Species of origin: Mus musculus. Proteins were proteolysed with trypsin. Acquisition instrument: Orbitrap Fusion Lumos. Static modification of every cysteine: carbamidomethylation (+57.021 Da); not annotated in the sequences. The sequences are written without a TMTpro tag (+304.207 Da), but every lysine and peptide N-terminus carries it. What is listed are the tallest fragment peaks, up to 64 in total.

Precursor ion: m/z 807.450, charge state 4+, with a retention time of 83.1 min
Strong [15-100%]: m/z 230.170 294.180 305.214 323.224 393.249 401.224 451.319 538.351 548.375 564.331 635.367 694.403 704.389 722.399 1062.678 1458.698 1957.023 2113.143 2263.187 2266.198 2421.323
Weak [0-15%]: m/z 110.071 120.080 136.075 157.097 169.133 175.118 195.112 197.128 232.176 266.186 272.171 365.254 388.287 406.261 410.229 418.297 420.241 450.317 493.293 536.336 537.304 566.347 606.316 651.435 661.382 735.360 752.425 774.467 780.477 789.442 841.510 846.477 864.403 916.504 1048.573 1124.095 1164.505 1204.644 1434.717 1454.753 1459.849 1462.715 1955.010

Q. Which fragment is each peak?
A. y1 (451.319), y2 (538.351), y3 (651.435), y4 (780.477), y16 (2113.143), b1 (406.261), b2 (493.293), b3 (564.331), b4 (635.367), b5 (722.399), b7 (916.504), b5-18 (704.389), a3 (536.336), a5 (694.403), internal-PV-28 (169.133), internal-PP (195.112), internal-PV (197.128), internal-PPV (294.180), internal-PPVV (393.249), intact tag (305.214)

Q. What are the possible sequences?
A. TSAASPPVVPSAEQPRPIVEEELSK [confident]

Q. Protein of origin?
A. Protein phosphatase inhibitor 2 (Ppp1r2, Q9DCL8), residues 19 to 43.

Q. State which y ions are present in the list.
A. y1, y2, y3, y4 and y16.

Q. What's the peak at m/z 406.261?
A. The peak at m/z 406.261 is b1: the first residue (T), charge 1+.

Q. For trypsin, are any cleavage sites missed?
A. Missed cleavages: none.